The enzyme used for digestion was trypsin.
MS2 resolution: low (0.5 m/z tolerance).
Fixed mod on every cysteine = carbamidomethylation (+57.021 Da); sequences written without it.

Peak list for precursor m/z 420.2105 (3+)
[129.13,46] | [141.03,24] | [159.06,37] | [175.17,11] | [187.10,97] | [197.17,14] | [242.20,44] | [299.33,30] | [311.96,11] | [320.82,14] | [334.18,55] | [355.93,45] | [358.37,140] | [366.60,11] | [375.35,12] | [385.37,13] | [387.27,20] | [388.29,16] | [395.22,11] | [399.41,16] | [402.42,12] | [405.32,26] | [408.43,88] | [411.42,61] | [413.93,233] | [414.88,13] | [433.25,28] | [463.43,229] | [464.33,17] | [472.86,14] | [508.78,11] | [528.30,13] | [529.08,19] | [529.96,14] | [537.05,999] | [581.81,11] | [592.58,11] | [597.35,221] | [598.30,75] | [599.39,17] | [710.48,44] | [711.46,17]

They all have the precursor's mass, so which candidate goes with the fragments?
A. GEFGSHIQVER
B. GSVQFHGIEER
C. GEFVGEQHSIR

C. Count of matched b and y ions: 5 for A, 3 for B and 10 for C.

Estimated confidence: 99%
Fragment matches: y7++ = 413.93 | y8++ = 463.43 | y9++ = 537.05 | b2 = 187.10 | b3 = 334.18 | b4 = 433.25 | a2 = 159.06 | y9+++ or y3-NH3 = 358.37